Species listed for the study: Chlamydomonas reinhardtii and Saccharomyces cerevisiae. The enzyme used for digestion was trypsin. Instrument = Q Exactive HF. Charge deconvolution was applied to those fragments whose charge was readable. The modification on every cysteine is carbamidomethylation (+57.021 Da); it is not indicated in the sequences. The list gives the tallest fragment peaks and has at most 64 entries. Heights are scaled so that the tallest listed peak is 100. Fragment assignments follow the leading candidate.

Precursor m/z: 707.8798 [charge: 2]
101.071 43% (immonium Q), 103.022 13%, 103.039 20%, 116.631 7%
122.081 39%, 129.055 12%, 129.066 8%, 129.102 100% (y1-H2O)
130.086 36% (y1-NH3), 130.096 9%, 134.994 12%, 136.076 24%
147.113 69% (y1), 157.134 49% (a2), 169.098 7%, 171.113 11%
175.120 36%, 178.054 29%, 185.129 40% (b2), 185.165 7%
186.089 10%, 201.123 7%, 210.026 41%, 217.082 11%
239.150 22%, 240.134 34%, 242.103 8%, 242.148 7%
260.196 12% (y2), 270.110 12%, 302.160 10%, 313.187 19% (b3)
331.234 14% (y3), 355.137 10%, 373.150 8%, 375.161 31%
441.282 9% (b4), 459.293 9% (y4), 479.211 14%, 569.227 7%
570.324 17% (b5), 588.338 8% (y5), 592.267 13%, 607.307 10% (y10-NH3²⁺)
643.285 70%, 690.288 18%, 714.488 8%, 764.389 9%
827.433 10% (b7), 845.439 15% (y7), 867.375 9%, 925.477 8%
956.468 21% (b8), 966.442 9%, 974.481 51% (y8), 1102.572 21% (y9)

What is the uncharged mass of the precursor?
Using (m/z − 1.00728) × 2, the mass is 1413.745 Da.

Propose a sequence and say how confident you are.
ALQKEQEEQALK
Conf.: 0.99

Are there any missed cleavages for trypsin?
Yes: after K4 (1 in all).